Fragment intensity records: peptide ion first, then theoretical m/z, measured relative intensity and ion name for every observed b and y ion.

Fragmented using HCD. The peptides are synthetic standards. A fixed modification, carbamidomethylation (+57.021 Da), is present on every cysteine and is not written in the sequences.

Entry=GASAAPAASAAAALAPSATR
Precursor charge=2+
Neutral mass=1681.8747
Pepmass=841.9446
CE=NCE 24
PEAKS
- 1325.717,100% <y15>
- 663.362,75% <y15 2+>
- 358.172,48% <b5>
- 531.289,42% <y5>
- 602.326,39% <y6>
- 1086.590,26% <y12>
- 786.447,22% <y8>
- 857.484,21% <y9>
- 928.521,20% <y10>
- 287.135,18% <b4>
- 715.410,18% <y7>
- 999.558,15% <y11>
- 597.299,13% <b8>
- 1157.627,11% <y13>
- 698.881,10% <y16 2+>
- 1081.564,10% <b14>
- 968.480,8% <b13>
- 1152.601,8% <b15>
- 526.262,7% <b7>
- 826.405,7% <b11>
- 216.098,7% <b3>
- 684.331,6% <b9>
- 755.368,6% <b10>
- 897.442,6% <b12>
- 1228.664,5% <y14>
- 1396.754,5% <y16>
- 455.225,4% <b6>
- 276.167,2% <y2>
- 175.119,2% <y1>

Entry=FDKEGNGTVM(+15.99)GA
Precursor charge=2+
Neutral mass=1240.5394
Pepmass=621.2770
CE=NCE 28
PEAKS
- 294.112,100% <y3>
- 948.442,38% <b9>
- 147.076,19% <y2>
- 393.180,16% <y4>
- 979.451,14% <y10>
- 263.103,13% <b2>
- 849.374,13% <b8>
- 520.240,12% <b4>
- 691.305,11% <b6>
- 1095.478,11% <b10>
- 577.262,10% <b5>
- 548.242,8% <b10 2+>
- 722.314,7% <y8>
- 494.228,6% <y5>
- 1094.478,5% <y11>
- 474.725,5% <b9 2+>

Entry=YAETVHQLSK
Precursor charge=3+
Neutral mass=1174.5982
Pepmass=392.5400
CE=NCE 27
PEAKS
- 506.775,100% <y9 2+>
- 147.113,80% <y1>
- 612.346,50% <y5>
- 471.256,37% <y8 2+>
- 235.108,34% <b2>
- 234.145,32% <y2>
- 306.677,29% <y5 2+>
- 406.735,28% <y7 2+>
- 475.287,25% <y4>
- 812.462,23% <y7>
- 711.415,22% <y6>

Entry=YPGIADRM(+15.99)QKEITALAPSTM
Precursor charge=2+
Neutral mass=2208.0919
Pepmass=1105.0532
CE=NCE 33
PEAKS
- 435.191,100% <y4>
- 506.228,32% <y5>
- 251.106,30% <y2>
- 795.901,25% <b14 2+>
- 887.961,25% <b16 2+>
- 852.443,20% <b15 2+>
- 318.145,14% <b3>
- 1774.916,13% <b16>
- 653.316,11% <b11 2+>
- 338.138,9% <y3>
- 709.858,8% <b12 2+>
- 261.123,8% <b2>
- 431.229,7% <b4>
- 1305.626,7% <b11>
- 773.394,6% <b7>
- 617.293,6% <b6>
- 1703.879,6% <b15>
- 760.382,6% <b13 2+>
- 1048.488,5% <b9>
- 150.058,5% <y1>
- 1590.794,4% <b14>
- 1418.710,4% <b12>
- 502.266,3% <b5>
- 1030.528,3% <b19 2+>
- 1176.583,3% <b10>
- 588.795,2% <b10 2+>
- 920.429,2% <b8>
- 690.349,2% <y7>
- 619.312,2% <y6>
- 1519.757,2% <b13>
- 791.397,2% <y8>
- 904.481,1% <y9>
- 936.488,1% <b17 2+>

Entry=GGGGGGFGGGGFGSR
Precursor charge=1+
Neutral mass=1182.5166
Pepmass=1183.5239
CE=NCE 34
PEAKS
- 175.119,100% <y1>
- 343.136,23% <b6>
- 694.327,22% <y8>
- 580.284,21% <y6>
- 229.093,19% <b4>
- 466.241,17% <y4>
- 637.305,17% <y7>
- 523.262,17% <y5>
- 286.115,17% <b5>
- 319.172,17% <y3>
- 490.204,15% <b7>
- 547.226,14% <b8>
- 1069.481,14% <y13>
- 718.290,13% <b11>
- 898.417,12% <y10>
- 262.151,12% <y2>
- 865.359,12% <b12>
- 841.395,12% <y9>
- 604.247,11% <b9>
- 661.269,11% <b10>
- 955.438,10% <y11>
- 1012.460,9% <y12>
- 1009.412,8% <b14>
- 1126.502,8% <y14>
- 922.380,7% <b13>
- 172.072,4% <b3>
- 115.050,3% <b2>

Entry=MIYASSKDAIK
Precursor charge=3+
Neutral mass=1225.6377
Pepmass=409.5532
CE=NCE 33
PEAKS
- 748.420,100% <y7>
- 819.457,88% <y8>
- 147.113,80% <y1>
- 446.261,43% <y4>
- 410.232,40% <y8 2+>
- 661.388,31% <y6>
- 374.714,31% <y7 2+>
- 491.764,31% <y9 2+>
- 331.234,27% <y3>
- 574.356,22% <y5>
- 245.132,20% <b2>
- 982.520,19% <y9>
- 260.197,14% <y2>
- 331.198,5% <y6 2+>
- 548.306,4% <y10 2+>
- 653.296,2% <b6>
- 408.195,1% <b3>